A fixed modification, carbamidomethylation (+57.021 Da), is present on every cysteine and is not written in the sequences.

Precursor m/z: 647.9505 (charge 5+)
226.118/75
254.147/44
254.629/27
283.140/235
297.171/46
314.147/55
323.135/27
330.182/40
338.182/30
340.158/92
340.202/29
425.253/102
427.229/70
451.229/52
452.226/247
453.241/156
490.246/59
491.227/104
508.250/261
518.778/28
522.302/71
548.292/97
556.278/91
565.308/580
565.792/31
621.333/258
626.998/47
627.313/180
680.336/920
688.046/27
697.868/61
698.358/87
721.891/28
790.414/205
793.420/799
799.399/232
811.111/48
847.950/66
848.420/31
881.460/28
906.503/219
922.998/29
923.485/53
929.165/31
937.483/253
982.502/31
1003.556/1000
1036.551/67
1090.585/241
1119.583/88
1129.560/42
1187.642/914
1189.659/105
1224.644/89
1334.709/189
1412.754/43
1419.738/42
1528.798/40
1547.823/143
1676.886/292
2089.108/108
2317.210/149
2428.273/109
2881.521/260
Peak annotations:
- y2 +YR, 338.182
- y3 +N, 452.226
- y4 +I, 565.308
- y5 +D, 680.336
- y6 +L, 793.420
- y7 +L, 906.503
- y8 +P, 1003.556
- y9 +S, 1090.585
- y10 +P, 1187.642
- y11 +F, 1334.709
- y26, 2881.521
- b9-NH3, 790.414
- int. APG, 226.118
- int. PGQ, 283.140
- int. PAPGQ, 451.229
- int. PAPGQG, 508.250
Best hit: SVPAPGQGILTTAREHASKFPSPLLDINYR
Confidence in the match: very likely
Could also be: none close
Elemental formula: C145H231N41O43; Monoisotopic mass: 3234.7149 Da; Bonds covered: 11 of 29; Measured neutral mass: 3234.716 Da; Order not shown by the fragments: S1-A4, P5-K19, Y29-R30

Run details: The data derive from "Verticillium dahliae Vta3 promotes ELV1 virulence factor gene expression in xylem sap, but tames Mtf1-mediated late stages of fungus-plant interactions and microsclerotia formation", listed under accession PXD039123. This one is from Verticillium dahliae JR2. The study examines how the transcription factor Vta3 of the tomato wilt fungus Verticillium dahliae controls virulence genes and the regulator Mtf1. For proteomics, GFP-Trap pull-downs from the wild type, a free-GFP strain and a Vta3-GFP strain tested whether Mtf1 co-purifies with Vta3. Recorded for this sample: strain: JR2; material: mycelium; medium: potato dextrose medium; time: 5 days growth; extract: GFP-Trap pull-down eluate. The sample was digested using trypsin. Tandem mass spectra were obtained on Q Exactive HF. Peaks come from MaxQuant's processed lists, in which most multiply charged fragments are given as 1+.